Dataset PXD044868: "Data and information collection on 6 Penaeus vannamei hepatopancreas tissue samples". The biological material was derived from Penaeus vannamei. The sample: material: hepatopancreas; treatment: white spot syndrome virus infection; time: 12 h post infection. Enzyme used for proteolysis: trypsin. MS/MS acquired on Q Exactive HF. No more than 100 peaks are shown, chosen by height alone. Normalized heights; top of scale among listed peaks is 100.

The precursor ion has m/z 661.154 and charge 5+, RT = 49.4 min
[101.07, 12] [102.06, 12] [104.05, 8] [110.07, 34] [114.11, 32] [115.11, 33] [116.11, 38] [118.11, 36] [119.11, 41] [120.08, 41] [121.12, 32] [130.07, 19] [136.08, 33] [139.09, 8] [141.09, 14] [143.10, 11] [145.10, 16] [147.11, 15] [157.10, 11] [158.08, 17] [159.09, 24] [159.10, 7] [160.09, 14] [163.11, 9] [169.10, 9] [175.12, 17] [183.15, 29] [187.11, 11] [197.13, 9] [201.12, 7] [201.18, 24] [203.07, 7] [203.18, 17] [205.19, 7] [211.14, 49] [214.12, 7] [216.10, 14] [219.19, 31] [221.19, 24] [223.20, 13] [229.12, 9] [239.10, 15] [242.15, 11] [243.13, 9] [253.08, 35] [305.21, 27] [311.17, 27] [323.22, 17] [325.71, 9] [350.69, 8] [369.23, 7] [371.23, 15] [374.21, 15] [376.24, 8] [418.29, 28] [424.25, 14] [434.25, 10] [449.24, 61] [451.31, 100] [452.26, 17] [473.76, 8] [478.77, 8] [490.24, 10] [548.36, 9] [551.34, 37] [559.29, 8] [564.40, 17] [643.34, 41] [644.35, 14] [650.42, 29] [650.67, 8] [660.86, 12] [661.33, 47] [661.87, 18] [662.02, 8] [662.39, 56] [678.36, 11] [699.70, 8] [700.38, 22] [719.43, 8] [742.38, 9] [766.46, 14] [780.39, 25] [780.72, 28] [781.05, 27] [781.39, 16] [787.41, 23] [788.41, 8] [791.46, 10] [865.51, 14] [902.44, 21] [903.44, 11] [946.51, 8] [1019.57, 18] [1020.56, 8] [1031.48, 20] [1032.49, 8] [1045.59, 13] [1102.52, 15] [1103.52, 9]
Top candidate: (itraq8)-SVLHLTQENDALHNAFQDVVSDIK(itraq8) [high]
Modified residues: an iTRAQ 8-plex tag on the N-terminus and an iTRAQ 8-plex tag on K24
Chemical formula: C131[13C]14H233N39[15N]2O46
Explained intensity: 23%
Bonds covered: 5 of 23
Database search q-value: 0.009
Order not shown by the fragments: S1-H4, L5-V19, S21-D22
What each peak is: 451.31: y1 | 119.11: tag reporter | 116.11: tag reporter | 118.11: tag reporter | 110.07: imm. H | 115.11: tag reporter | 121.12: tag reporter | 114.11: tag reporter | 564.40: y2 | 371.23: b4^2+ | 766.46: y4 | 865.51: y5 | 424.25: y5-H2O^2+ | 101.07: imm. Q | 102.06: imm. E